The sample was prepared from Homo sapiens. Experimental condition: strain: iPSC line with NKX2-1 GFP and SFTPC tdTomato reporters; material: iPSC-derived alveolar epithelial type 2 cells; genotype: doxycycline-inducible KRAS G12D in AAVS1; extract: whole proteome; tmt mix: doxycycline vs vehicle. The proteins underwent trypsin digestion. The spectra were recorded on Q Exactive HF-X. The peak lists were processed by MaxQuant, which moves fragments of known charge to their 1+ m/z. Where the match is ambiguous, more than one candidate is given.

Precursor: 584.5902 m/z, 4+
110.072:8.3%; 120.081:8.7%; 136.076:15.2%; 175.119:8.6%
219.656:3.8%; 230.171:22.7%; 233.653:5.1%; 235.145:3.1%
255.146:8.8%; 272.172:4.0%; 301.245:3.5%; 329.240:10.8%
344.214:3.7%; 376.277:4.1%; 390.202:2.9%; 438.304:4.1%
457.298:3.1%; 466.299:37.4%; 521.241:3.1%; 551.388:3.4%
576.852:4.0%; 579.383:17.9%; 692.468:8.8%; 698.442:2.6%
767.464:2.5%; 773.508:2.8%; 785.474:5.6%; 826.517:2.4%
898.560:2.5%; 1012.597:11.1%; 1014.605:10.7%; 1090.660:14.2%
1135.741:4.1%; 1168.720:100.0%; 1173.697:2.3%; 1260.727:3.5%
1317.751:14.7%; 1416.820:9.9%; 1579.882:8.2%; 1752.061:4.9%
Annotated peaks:
- 175.119: y1 +R
- 1090.660: y7
- 329.240: b1 +(tmt)-V
- 466.299: b2 +H
- 233.653: b2 2+
- 579.383: b3 +I
- 692.468: b4 +L
- 1173.697: y8-CH4SO
- 1260.727: y9-CH4SO
- 1317.751: y10-CH4SO
- 1416.820: y11-CH4SO
- 1579.882: y12-CH4SO
- 301.245: a1
- 438.304: a2
- 551.388: a3
- 110.072: H immonium
- 120.081: F immonium
- 136.076: Y immonium
- 230.171: cleaved tag
Possible identities: {"(tmt)-VHILYVGSM(ox)PLK(tmt)NSFR": "90%"}
PTMs: a TMT 6/10/11-plex tag on the N-terminus, oxidation on M9 and a TMT 6/10/11-plex tag on K12
Chemical formula: C102[13C]8H177N25[15N]2O26S
Mass error: +1.2 ppm
Intensity explained: 52%
Backbone bonds with an ion: 6 of 15
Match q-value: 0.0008
Protein: Exosome complex component CSL4 (EXOSC1, Q9Y3B2)
Residues whose order the peaks leave open: Y5-M9, P10-F15